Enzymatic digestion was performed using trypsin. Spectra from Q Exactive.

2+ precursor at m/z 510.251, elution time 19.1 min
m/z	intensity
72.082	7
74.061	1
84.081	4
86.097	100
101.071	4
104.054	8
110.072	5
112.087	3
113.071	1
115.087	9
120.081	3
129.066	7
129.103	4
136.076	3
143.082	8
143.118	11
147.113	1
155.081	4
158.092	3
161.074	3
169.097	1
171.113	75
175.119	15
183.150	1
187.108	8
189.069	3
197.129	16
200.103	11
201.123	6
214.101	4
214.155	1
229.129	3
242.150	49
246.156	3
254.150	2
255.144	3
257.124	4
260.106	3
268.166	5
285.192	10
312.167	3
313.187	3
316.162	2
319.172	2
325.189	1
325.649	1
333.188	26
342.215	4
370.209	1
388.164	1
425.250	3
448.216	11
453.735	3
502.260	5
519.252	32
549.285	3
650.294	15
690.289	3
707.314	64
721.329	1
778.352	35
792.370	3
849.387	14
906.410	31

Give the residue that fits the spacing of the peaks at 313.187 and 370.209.
Gap of 57.022 observed, consistent with residue mass 57.021 for glycine (G).

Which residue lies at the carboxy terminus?
That is arginine (R).

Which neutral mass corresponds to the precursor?
First m/z − 1.00728, then × 2: 1018.487 Da.

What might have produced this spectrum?
LGAAGMADSAR, probability 99%

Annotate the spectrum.
| m/z | ion |
|---|---|
| 86.097 | Imm-L/I |
| 101.071 | internal GA-28 |
| 104.054 | Imm-M |
| 112.087 | Imm-R-17 |
| 115.087 | internal AA-28 |
| 129.066 | internal GA |
| 143.082 | internal AA |
| 143.118 | a2 |
| 158.092 | y1-17 |
| 161.074 | internal GM-28 |
| 171.113 | b2 |
| 175.119 | y1 |
| 189.069 | internal GM |
| 200.103 | internal GAA |
| 214.155 | a3 |
| 229.129 | y2-17 |
| 242.150 | b3 |
| 246.156 | y2 |
| 257.124 | internal GAAG |
| 260.106 | internal AGM |
| 285.192 | a4 |
| 313.187 | b4 |
| 316.162 | y3-17 |
| 325.649 | y6^2 |
| 333.188 | y3 |
| 342.215 | a5 |
| 370.209 | b5 |
| 448.216 | y4 |
| 519.252 | y5 |
| 650.294 | y6 |
| 690.289 | y7-17 |
| 707.314 | y7 |
| 778.352 | y8 |
| 849.387 | y9 |
| 906.410 | y10 |

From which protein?
WD domain G-beta repeat/PBS lyase HEAT-like repeat protein (MXAN_0142, Q1DFZ8), residues 1966 to 1976.

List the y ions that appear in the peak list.
y1, y2, y3, y4, y5, y6, y7, y8, y9 and y10.

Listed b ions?
b2, b3, b4 and b5.